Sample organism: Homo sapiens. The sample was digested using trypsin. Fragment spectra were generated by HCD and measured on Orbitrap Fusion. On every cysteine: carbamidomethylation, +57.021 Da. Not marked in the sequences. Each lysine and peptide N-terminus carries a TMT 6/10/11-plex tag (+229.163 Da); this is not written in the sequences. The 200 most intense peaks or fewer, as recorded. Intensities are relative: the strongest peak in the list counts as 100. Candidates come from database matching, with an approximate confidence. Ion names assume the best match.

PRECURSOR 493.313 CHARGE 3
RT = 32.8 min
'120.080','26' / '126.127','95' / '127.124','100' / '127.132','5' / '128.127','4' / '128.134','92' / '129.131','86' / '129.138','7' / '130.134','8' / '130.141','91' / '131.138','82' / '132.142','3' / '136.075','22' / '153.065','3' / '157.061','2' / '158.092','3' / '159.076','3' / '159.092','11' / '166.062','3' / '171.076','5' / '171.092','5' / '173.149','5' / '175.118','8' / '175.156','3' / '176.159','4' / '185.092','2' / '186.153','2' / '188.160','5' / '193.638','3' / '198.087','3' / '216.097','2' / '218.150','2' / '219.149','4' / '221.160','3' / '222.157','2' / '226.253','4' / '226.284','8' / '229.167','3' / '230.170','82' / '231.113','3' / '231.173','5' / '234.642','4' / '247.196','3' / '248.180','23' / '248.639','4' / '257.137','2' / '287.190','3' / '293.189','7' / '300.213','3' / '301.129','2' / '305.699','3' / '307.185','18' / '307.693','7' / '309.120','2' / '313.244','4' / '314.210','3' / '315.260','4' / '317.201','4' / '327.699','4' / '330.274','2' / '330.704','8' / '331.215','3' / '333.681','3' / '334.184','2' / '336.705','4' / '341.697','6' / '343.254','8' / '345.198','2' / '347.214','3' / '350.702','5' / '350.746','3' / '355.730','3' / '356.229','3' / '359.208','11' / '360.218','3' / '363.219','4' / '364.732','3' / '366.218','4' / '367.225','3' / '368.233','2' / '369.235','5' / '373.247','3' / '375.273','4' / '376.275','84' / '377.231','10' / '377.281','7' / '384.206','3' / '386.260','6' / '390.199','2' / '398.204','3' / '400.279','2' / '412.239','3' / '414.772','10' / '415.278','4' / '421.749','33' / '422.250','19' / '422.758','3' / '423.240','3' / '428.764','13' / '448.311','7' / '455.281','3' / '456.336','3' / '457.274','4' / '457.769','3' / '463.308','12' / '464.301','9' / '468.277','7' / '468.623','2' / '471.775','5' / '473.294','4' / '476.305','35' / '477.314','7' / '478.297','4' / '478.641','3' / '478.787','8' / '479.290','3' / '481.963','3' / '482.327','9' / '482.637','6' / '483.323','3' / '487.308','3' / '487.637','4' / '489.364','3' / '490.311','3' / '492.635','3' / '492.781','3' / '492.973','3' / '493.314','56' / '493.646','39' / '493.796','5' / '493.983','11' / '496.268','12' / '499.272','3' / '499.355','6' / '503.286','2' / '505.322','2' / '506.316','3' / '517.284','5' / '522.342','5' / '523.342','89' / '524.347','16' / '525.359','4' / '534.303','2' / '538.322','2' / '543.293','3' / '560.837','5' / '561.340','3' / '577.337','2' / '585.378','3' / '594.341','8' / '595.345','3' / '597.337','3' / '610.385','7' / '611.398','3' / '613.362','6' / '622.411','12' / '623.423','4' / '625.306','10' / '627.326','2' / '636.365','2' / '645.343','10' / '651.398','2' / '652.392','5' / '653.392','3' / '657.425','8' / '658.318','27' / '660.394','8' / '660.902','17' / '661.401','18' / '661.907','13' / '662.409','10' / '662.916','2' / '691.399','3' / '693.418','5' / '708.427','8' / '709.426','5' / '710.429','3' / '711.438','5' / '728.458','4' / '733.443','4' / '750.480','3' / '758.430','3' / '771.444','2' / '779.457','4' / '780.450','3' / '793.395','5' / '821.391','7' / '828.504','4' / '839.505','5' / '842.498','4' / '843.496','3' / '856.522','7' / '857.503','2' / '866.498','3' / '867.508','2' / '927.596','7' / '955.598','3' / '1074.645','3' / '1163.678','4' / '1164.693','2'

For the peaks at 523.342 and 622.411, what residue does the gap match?
The step is 99.069; valine (V) has residue mass 99.068 and matches it.

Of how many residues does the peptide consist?
It has 8 residues.

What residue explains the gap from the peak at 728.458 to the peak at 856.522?
Peak-to-peak difference 128.064; matches glutamine (Q), residue mass 128.059.

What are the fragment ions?
F immonium 120.080, tag reporter 126.127, tag reporter 127.124, tag reporter 127.132, tag reporter 128.127, tag reporter 128.134, tag reporter 129.131, tag reporter 129.138, tag reporter 130.134, tag reporter 130.141, tag reporter 131.138, tag reporter isotope 132.142, b(1)++ 193.638, cleaved tag 230.170, cleaved tag isotope 231.173, b(3)-NH3++ 305.699, b(3)++ 314.210, b(4)-H2O++ 355.730, b(4)++ 364.732, y(1) 376.275, y(1) isotope 377.281, b(5)++ 428.764, b(6)++ 478.297, b(2)-NH3 482.327, prec-H2O+++ 487.308, prec-NH3+++ 487.637, prec+++ 493.314, prec+++ isotope 493.646, prec+++ 2nd isotope 493.983, b(2) 499.355, y(2)-NH3 506.316, y(2) 523.342, y(2) isotope 524.347, y(7)-NH3++ 538.322, b(3)-NH3 610.385, y(3) 622.411, b(4)-NH3 711.438, b(4) 728.458, y(4)-NH3 733.443, b(5) 856.522, y(7)-H2O 1074.645

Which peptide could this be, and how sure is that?
RLQTQVFK
Probability correct: 99%
Lower-ranked matches: none in contention

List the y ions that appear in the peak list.
y1, y2 and y3.

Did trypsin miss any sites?
1 (after R1).

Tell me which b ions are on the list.
b1, b2, b3, b4, b5 and b6.